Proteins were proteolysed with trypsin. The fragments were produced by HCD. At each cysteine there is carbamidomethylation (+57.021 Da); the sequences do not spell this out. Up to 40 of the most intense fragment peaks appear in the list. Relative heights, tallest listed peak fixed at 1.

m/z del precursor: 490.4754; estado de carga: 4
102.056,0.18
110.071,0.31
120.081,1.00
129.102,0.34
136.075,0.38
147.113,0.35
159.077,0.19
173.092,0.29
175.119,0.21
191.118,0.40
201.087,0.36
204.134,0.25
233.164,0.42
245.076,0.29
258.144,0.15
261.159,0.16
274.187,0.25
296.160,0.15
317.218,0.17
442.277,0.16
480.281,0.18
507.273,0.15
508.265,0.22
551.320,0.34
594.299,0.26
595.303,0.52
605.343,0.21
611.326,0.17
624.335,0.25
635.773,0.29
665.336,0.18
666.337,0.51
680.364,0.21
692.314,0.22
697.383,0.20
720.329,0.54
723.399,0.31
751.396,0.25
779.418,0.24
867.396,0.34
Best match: AFDEIIGNSHTDSSSNHK, about even
Ions assigned: y1 = 147.113, y12++ = 635.773, y13++ = 692.314, y1-H2O = 129.102, a2 = 191.118, Imm-E = 102.056, Imm-H = 110.071, Imm-F = 120.081
Another precursor seems to contribute: ETAEAYLGK, charge 2, m/z 491.25; its peaks: y2 = 204.134, y3 = 317.218, y4 = 480.281, y5 = 551.320, y6 = 680.364, y7 = 751.396